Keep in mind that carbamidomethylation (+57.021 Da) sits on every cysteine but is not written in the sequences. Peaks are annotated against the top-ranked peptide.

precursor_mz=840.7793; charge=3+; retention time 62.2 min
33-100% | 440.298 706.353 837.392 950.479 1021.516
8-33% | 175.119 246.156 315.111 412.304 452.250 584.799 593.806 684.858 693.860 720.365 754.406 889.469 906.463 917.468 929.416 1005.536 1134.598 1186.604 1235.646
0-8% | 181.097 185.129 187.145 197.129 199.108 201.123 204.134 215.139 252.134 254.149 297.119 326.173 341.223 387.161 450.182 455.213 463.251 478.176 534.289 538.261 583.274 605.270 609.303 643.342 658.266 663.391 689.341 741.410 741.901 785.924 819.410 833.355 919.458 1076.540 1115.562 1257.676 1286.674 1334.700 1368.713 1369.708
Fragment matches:
* 175.119 = y1
* 246.156 = y2
* 538.261 = y4
* 609.303 = y5
* 706.353 = y6
* 837.392 = y7
* 950.479 = y8
* 1021.516 = y9
* 1134.598 = y10
* 1235.646 = y11
* 440.298 = b4
* 754.406 = b7
* 917.468 = b8
* 1115.562 = b10
* 1186.604 = b11
* 593.806 = b11++
* 643.342 = b12++
* 693.860 = b13++
* 785.924 = b15++
* 584.799 = b11-H2O++
* 1368.713 = b13-H2O
* 684.858 = b13-H2O++
* 412.304 = a4
* 889.469 = a8
* 181.097 = internal PT-H2O
* 185.129 = internal IA
* 187.145 = internal TL-CO
* 197.129 = internal VP
* 199.108 = internal PT
* 201.123 = internal VT
* 215.139 = internal TL
* 254.149 = internal VPG
* 315.111 = internal PGC
* 478.176 = internal PGCY
* 1369.708 = b13-H2O 13C
Peptide matches:
  RIAVPGCYPTAVTLALMPAYEAR: confident, 99%
PTMs: only the fixed ones
Elemental formula: C113H182N30O31S2
Calculated mass: 2519.3029 Da
Matched intensity: 75%
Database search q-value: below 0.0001
Neutral mass: 2519.316 Da
Residues whose order the peaks leave open: R1-V4, P5-C7, P9-T10, Y20-E21
Probably co-isolated: QGQYQPMPVEEQVVSVWAGTTGK (3+), giving y2 204.134, y5 463.251, y6 534.289, b5 605.270, y7 720.365, y9 906.463, y10 1005.536

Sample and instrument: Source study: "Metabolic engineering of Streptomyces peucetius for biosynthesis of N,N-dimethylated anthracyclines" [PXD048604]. The analysed material came from Streptomyces peucetius subsp. caesius. Protein cleavage by trypsin. The spectra come from Q Exactive HF, and fragmentation was by HCD.